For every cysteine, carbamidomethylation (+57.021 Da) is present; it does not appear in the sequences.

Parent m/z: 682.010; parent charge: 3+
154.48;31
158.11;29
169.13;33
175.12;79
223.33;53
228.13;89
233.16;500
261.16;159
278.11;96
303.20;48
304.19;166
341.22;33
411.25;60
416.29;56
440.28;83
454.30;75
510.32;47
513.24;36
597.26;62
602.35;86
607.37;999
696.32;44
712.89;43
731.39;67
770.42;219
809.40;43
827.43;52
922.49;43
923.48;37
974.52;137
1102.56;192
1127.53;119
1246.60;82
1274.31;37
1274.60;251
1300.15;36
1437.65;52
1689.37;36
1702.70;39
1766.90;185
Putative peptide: GGYNIDRFFGFYPVHVR - high
Mods: none
Calculated monoisotopic mass: 2043.0115 Da
Intensity explained: 58%
Backbone bonds with an ion: 9 of 16
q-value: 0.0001
Protein: Uncharacterized protein (NVIE_021380, A0A060HIN2)
Organism: Nitrososphaera viennensis
Order taken from the database: G1-Y3, N4-D6, R7-F9, H15-V16
Assignments:
175.12 → y1
411.25 → y3
510.32 → y4
607.37 → y5
304.19 → y5²⁺
770.42 → y6
974.52 → y8
712.89 → y11²⁺
1766.90 → y14
278.11 → b3
1127.53 → b10
1274.60 → b11
1437.65 → b12
1246.60 → a11
228.13 → int. NI

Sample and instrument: Sample species: Nitrososphaera viennensis EN76. Experimental condition: strain: EN76; material: cells; treatment: copper limitation (TETA chelator); time: 13 days; extract: TRIzol protein extract. enzyme=trypsin. Tandem mass spectra were obtained on Q Exactive Plus. Fragments with a clear isotope pattern were recalculated as singly charged ions.